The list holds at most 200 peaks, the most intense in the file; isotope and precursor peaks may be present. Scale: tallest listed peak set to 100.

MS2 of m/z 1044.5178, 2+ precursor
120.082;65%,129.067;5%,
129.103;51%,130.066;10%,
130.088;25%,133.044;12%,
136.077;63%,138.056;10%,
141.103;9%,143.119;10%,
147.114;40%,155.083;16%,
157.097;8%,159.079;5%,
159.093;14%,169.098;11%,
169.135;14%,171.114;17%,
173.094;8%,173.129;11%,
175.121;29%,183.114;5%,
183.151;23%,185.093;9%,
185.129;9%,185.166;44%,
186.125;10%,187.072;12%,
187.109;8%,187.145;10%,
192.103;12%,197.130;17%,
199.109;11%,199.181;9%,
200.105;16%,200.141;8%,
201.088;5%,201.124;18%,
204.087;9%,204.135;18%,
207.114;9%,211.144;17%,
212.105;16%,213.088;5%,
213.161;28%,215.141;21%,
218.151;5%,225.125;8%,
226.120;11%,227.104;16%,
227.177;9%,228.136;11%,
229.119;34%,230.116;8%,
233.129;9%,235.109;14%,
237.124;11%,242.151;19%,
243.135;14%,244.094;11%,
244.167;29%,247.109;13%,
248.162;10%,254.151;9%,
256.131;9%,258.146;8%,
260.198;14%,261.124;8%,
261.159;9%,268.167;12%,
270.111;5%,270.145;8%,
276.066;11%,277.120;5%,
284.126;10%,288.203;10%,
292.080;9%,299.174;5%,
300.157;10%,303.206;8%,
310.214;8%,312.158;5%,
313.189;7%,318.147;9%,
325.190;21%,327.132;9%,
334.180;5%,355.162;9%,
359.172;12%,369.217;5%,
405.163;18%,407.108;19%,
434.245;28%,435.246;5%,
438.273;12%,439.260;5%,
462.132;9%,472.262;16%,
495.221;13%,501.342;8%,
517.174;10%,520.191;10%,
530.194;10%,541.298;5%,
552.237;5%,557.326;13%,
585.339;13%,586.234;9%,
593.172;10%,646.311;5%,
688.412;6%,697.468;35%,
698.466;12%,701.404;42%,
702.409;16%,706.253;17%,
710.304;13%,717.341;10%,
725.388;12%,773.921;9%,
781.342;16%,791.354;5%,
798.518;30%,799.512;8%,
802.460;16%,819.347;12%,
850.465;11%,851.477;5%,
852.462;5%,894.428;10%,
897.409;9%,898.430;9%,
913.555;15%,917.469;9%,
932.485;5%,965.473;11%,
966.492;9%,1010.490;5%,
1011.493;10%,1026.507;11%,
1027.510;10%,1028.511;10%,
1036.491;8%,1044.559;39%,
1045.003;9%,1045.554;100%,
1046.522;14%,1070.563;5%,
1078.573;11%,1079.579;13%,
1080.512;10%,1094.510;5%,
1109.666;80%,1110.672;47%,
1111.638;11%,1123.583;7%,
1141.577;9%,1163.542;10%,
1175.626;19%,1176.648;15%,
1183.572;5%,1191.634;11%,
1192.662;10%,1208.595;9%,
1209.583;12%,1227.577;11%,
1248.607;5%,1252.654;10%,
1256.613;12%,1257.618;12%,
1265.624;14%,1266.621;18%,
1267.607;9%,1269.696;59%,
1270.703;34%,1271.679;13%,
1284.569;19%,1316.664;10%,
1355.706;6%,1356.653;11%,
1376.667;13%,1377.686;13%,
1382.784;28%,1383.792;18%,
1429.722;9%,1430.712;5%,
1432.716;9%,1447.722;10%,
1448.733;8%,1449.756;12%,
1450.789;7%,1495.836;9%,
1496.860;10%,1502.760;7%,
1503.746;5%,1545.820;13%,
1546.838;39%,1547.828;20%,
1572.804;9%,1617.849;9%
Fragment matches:
147.114 → y1
260.198 → y2
501.342 → y4
697.468 → y6
798.518 → y7
913.555 → y8
1109.666 → y10
1269.696 → y11
1382.784 → y12
187.072 → b2
462.132 → b4
593.172 → b5
706.253 → b6
819.347 → b7
129.103 → y1-H2O
130.088 → y1-NH3
1252.654 → y11-NH3
159.079 → a2
791.354 → a7
133.044 → immonium C(cam)
698.466 → y6 iso1
1110.672 → y10 iso1
1270.703 → y11 iso1
1383.792 → y12 iso1
Putative peptide: GEDC(cam)MLLC(cam)PVDTPVQILK
Probability: 99%
Theoretical neutral mass: 2087.0101 Da
Mass error: +5.2 ppm
Bonds covered: 12 of 17
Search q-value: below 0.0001
Neutral mass: 2087.021 Da

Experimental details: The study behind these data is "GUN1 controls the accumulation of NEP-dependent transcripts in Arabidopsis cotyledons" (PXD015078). Species: Arabidopsis thaliana. Soluble protein extracts from 6-day-old seedlings grown on plates with or without the plastid translation inhibitor lincomycin were analysed by DDA proteomics to find chloroplast transit peptide fragments. Wild type and gun1 mutants were compared; the runs here are wild type (Col-0) only. Soluble proteins from ground 6 DAS seedlings in HEPES buffer, short SDS-PAGE, in-gel trypsin digestion; nanoLC on a 40 cm C18 column, 60 min gradient, Q Exactive HF DDA (top 30). Sample conditions: strain: Col-0; genotype: wild type; material: seedlings (cotyledons); treatment: lincomycin; time: 6 days after sowing; extract: soluble protein fraction. Digestion enzyme: trypsin.